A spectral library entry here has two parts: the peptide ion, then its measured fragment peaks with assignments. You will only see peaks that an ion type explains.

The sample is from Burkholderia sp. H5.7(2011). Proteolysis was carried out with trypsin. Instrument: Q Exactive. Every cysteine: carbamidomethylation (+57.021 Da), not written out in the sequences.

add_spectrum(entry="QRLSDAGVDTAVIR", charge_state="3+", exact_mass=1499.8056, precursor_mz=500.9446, peaks=[(728.369,100.0,"b7"),(674.384,84.9,"y6"),(173.129,52.4,"internal-LS-CO"),(559.357,42.0,"y5"),(129.103,40.5,"internal-GV-CO"),(600.311,31.3,"b5"),(458.309,31.0,"y4"),(175.119,27.5,"y1"),(143.118,27.1,"internal-AV-CO"),(387.272,25.1,"y3"),(201.124,24.4,"internal-LS"),(656.373,20.2,"y6-H2O"),(171.113,18.2,"internal-AV"),(288.203,12.3,"y2"),(799.444,12.2,"a8"),(671.349,11.4,"b6"),(711.344,10.9,"b7-NH3"),(710.362,10.8,"b7-H2O"),(827.437,9.7,"b8"),(700.377,9.1,"a7"),(271.177,8.2,"y2-NH3"),(157.097,6.8,"internal-GV"),(942.464,6.7,"b9"),(288.121,6.2,"internal-DTA"),(270.108,5.8,"internal-DTA-H2O"),(583.282,5.7,"b5-NH3"),(773.448,5.2,"y7")])
Conf.: confident

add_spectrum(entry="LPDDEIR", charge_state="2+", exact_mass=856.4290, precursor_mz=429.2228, peaks=[(86.097,100.0,"Imm-L/I"),(372.680,99.5,"y6(2+)"),(70.066,87.8,"Imm-P"),(647.301,56.9,"y5"),(744.352,36.1,"y6"),(532.273,24.3,"y4"),(288.203,20.0,"y2"),(175.119,15.3,"y1"),(417.245,11.0,"y3"),(213.087,9.7,"internal-PD"),(183.149,8.3,"a2"),(185.092,6.5,"internal-PD-CO"),(457.158,5.9,"internal-PDDE"),(328.114,3.3,"internal-PDD"),(211.144,3.1,"b2"),(158.093,3.0,"y1-NH3"),(363.675,3.0,"y6-H2O(2+)"),(102.056,2.6,"Imm-E"),(84.045,2.1,"Imm-E-H2O"),(360.103,1.2,"internal-DDE"),(630.271,1.1,"y5-NH3"),(271.178,1.1,"y2-NH3"),(570.242,1.1,"b5")])
Conf.: confident

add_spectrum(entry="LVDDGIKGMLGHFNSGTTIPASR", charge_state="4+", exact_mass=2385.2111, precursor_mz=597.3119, peaks=[(430.241,100.0,"y4"),(215.625,25.1,"y4(2+)"),(185.165,19.8,"a2"),(333.188,12.6,"y3"),(862.928,8.5,"b17-H2O(2+)"),(175.120,8.2,"y1"),(213.160,7.2,"b2"),(413.214,6.0,"y4-NH3"),(913.452,5.8,"b18-H2O(2+)"),(644.381,5.0,"y6"),(543.326,4.5,"y5"),(749.382,4.4,"b14(2+)"),(821.410,3.9,"b16(2+)"),(1003.517,3.6,"y10"),(288.083,3.5,"internal-DDG"),(262.152,3.1,"y2"),(169.098,2.9,"internal-PA"),(401.164,2.9,"internal-DDGI"),(412.231,2.8,"y4-H2O"),(792.896,2.8,"b15(2+)"),(585.328,2.7,"a6"),(872.438,2.7,"y9-NH3"),(618.827,2.7,"b12(2+)"),(1236.643,2.6,"b12"),(245.124,2.5,"y2-NH3"),(784.386,2.5,"b15-NH3(2+)"),(889.471,2.4,"y9"),(500.234,2.3,"b5"),(812.411,2.3,"b16-H2O(2+)"),(823.414,2.3,"y16(2+)"),(692.355,2.2,"b13(2+)"),(922.453,2.1,"b18(2+)"),(802.436,2.1,"y8"),(1150.586,2.0,"y11"),(613.321,2.0,"b6"),(443.213,2.0,"b4")])
Conf.: confident

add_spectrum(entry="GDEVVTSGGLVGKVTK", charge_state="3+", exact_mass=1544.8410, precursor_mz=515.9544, peaks=[(173.055,100.0,"b2"),(302.098,88.2,"b3"),(523.814,83.3,"y11(2+)"),(173.128,66.8,"internal-VT-CO"),(945.573,64.0,"y10"),(201.123,63.6,"internal-VT"),(532.344,53.4,"y5"),(631.414,50.6,"y6"),(858.543,49.3,"y9"),(573.347,45.6,"y12(2+)"),(473.292,42.4,"y10(2+)"),(1046.624,38.1,"y11"),(129.102,36.6,"y1-H2O"),(145.060,36.1,"a2"),(229.118,30.0,"internal-EV"),(147.112,28.1,"y1"),(171.149,25.6,"internal-VV-CO"),(183.112,23.4,"internal-VT-H2O"),(248.161,23.0,"y2"),(801.516,20.4,"y8"),(429.774,18.6,"y9(2+)"),(161.092,16.5,"internal-TS-CO"),(373.172,15.9,"a4"),(245.077,15.9,"internal-DE"),(401.166,15.5,"b4"),(199.145,14.8,"internal-VV"),(383.156,14.2,"b4-H2O"),(130.087,13.0,"y1-NH3"),(622.880,12.2,"y13(2+)"),(217.081,12.0,"internal-DE-CO"),(189.088,7.4,"internal-TS"),(284.088,7.1,"b3-H2O"),(475.323,6.7,"y4"),(315.166,6.1,"internal-SGGL"),(384.261,5.9,"internal-VGKV"),(678.399,5.5,"y14-H2O(2+)")])
Conf.: confident

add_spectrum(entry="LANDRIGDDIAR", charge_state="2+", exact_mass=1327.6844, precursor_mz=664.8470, peaks=[(759.401,100.0,"y7"),(175.119,83.7,"y1"),(589.295,83.0,"y5"),(474.268,82.6,"y4"),(185.129,80.4,"b2"),(157.134,70.1,"a2"),(186.088,18.7,"internal-AN"),(299.172,15.8,"b3"),(1198.574,13.7,"y11-NH3"),(286.140,9.4,"internal-IGD"),(656.333,9.0,"precursor-NH3(2+)"),(158.092,8.1,"y1-NH3")])
Conf.: confident